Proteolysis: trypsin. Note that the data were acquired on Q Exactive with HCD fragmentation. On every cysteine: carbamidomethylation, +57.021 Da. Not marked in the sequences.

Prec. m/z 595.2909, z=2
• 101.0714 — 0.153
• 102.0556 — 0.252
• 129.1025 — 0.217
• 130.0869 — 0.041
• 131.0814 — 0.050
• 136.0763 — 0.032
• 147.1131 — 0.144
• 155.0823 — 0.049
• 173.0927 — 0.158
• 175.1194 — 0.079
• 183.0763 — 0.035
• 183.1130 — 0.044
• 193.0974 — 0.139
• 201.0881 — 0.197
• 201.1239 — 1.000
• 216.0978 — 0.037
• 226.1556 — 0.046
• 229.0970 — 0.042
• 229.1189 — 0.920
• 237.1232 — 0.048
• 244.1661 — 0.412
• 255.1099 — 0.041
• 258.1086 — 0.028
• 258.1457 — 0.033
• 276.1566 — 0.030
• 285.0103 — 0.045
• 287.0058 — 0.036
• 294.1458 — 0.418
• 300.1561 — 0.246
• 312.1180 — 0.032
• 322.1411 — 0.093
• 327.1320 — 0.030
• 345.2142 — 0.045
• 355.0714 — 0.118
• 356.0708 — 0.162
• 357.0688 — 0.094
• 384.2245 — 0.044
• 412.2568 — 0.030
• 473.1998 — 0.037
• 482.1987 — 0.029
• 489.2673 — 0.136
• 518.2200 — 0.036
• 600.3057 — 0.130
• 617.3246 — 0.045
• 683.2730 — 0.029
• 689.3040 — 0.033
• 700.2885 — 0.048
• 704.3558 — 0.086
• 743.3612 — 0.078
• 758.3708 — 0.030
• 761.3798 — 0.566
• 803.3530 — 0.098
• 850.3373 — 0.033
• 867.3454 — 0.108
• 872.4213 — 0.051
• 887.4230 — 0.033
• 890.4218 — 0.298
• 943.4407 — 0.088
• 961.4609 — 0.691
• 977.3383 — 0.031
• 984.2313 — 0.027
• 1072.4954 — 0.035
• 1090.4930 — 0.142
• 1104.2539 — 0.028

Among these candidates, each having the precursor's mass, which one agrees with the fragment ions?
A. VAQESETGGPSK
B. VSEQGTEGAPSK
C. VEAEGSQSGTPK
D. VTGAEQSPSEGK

It is C, VEAEGSQSGTPK. The b and y ion matches total 2 for A, 2 for B, 12 for C and 4 for D.

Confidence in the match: 0.99
Peak annotations: 201.1239: a2, 229.1189: b2, 961.4609: y10, 761.3798: y8, 244.1661: y2, 890.4218: y9, 102.0556: imm(E), 300.1561: b3, 129.1025: y1-H2O, 201.0881: internal EA, 173.0927: internal EA-CO, 101.0714: imm(Q), 147.1131: y1, 1090.4930: y11, 489.2673: y5, 600.3057: y6-NH3, 943.4407: y10-H2O, 704.3558: y7, 226.1556: y2-H2O, 345.2142: y3, 617.3246: y6, 384.2245: y4-H2O, 130.0869: y1-NH3, 216.0978: internal SQ, 183.0763: internal EA-H2O, 1072.4954: y11-H2O, 258.1086: internal AEG